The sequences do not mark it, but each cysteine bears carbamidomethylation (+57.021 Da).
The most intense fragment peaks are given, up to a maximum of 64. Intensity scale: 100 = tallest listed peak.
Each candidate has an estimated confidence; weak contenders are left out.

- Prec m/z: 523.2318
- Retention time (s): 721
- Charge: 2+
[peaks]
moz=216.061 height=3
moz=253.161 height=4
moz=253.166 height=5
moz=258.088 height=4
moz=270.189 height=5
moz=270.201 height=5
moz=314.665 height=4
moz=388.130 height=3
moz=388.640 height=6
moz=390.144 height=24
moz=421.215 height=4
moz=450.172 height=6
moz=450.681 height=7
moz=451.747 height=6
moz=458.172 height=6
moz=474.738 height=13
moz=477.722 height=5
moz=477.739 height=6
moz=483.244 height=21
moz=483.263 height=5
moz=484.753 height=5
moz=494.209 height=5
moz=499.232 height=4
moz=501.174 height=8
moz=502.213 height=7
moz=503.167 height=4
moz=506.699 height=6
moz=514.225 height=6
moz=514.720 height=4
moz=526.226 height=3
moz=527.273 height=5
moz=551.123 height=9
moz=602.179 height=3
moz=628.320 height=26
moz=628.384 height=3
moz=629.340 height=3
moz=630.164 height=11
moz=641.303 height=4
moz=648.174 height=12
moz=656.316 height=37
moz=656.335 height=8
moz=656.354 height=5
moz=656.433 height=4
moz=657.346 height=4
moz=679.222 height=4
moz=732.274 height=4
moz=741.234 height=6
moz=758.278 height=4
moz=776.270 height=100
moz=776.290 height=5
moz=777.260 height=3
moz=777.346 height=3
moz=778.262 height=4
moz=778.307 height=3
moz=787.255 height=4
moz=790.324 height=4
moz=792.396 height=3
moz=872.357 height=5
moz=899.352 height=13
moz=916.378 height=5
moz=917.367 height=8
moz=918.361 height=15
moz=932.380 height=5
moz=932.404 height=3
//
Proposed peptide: LRPCEY[+79.9663]K
Match probability: 99%
Other possibilities: -
Mods: phosphorylation on Y6
Calculated mass: 1044.4464 Da
Share of listed intensity explained: 46%
Cleavages seen: 6 of 6
From protein: Zinc finger protein neuro-d4 (DPF1, Q92782)
Organism: Homo sapiens
Matched peaks:
  776.270 y(5)
  656.316 b(5)
  390.144 y(2)
  899.352 b(6)
  630.164 int PCEY[+79.9663]
  501.174 y(3)-18
  388.640 y(5)^2
  458.172 y(6)-17^2
  450.172 b(6)^2
  514.225 p-18^2
  527.273 b(4)
  253.166 b(2)-17
  270.189 b(2)
  932.380 y(6)
  514.720 p-17^2
  679.222 y(4)

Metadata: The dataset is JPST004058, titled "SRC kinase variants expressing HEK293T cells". Source organism: Homo sapiens. Conditions of this sample: strain: HEK293T; material: cell lysate; extract: TiO2 phosphopeptide enrichment. Digest: trypsin.